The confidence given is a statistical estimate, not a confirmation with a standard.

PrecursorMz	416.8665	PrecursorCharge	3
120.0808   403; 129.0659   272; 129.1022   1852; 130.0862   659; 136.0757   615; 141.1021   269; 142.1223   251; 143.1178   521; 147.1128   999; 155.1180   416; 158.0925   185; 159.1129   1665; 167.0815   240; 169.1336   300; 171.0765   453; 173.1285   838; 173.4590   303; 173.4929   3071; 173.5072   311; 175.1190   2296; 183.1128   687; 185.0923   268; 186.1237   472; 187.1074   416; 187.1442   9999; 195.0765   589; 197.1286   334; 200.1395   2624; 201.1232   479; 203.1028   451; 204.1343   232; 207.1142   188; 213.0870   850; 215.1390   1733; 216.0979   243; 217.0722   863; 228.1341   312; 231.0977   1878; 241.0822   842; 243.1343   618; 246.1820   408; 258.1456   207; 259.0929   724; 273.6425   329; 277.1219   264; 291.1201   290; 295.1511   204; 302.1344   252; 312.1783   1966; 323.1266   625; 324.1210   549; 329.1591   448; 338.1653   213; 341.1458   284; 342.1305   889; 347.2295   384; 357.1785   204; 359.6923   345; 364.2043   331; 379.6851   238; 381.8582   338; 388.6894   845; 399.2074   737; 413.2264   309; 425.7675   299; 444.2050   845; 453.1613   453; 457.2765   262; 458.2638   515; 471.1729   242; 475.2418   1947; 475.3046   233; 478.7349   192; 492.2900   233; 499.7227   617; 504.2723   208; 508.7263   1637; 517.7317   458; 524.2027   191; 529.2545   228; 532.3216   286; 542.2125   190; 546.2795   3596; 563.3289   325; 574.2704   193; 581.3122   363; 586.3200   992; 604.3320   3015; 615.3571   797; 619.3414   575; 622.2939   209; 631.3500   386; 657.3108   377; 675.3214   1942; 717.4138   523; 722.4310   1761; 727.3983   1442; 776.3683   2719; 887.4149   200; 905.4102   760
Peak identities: 136.0757 (Imm-Y); 158.0925 (y1-17); 175.1190 (y1); 187.1442 (a2); 197.1286 (b2-18); 203.1028 (ET-28 internal); 213.0870 (ET-18 internal); 215.1390 (b2); 231.0977 (ET internal); 241.0822 (EE-18 internal); 243.1343 (LE internal); 259.0929 (EE internal); 273.6425 (y4^2); 295.1511 (y2-17); 302.1344 (TEA internal); 312.1783 (y2); 329.1591 (y5-18^2); 338.1653 (y5^2); 379.6851 (y6-18^2); 388.6894 (y6^2); 444.2050 (y7-18^2); 475.2418 (y3); 508.7263 (y8-18^2); 517.7317 (y8^2); 529.2545 (y4-17); 546.2795 (y4); 574.2704 (b5); 657.3108 (y5-18); 675.3214 (y5); 776.3683 (y6); 905.4102 (y7)
Leading candidate: TLEETEAYHR (prob. 0.99)
Modifications: none; Monoisotopic mass: 1247.5782 Da; Explained intensity: 49%; Cleavages seen: 8 of 9; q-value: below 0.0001; Observed mass: 1247.578 Da; Order not fixed by the main ion series: T1-L2

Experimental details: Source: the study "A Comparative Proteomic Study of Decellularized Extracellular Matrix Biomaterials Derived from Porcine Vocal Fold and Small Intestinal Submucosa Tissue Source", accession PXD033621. The analysed material came from Sus scrofa. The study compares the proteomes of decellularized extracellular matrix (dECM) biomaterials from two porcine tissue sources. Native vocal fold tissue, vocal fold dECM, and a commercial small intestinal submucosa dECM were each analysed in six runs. Vocal fold dECM made by NaCl lysis, nuclease and isopropanol washes, then cryomilling. Lysates run as a single stacking gel band, reduced with DTT, alkylated with iodoacetic acid, trypsin digested. Nano-LC C18 3 h gradient, Orbitrap Fusion, HCD top speed. Recorded for this sample: material: vocal fold; treatment: native (not decellularized). Cleavage enzyme: trypsin. These spectra were measured on Orbitrap Fusion.